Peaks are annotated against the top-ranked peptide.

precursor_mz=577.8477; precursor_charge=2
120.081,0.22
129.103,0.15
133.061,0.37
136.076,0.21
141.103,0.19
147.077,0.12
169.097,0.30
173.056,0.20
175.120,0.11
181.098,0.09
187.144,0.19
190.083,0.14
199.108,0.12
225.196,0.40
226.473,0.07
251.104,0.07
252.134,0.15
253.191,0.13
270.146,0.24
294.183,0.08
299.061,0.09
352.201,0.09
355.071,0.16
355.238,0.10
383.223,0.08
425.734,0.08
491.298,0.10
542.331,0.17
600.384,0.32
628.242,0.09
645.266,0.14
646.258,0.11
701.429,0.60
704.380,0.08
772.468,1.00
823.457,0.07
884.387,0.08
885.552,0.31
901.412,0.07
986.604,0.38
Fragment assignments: [(141.103, "a2"), (169.097, "b2"), (175.120, "y1"), (181.098, "int. PT-18"), (199.108, "int. PT"), (252.134, "b3-18"), (270.146, "b3"), (542.331, "y11(2+)"), (600.384, "y6"), (701.429, "y7"), (772.468, "y8"), (885.552, "y9"), (986.604, "y10")]
Candidate: APTIATGLALAR
How sure: 99%
Modifications: none; Monoisotopic mass: 1153.6819 Da; Precursor error: -0.9 ppm; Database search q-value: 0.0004; Observed mass: 1153.681 Da; Order not fixed by the main ion series: G7-A11

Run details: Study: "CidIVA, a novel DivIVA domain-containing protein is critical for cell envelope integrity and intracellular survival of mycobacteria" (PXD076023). Sample conditions: organism: Mycobacterium smegmatis; material: cell lysate immunoprecipitate; treatment: anti-FLAG pull-down; time: 12 h growth. The proteins were cleaved with trypsin. How were the spectra acquired? On orbitrap, using HCD.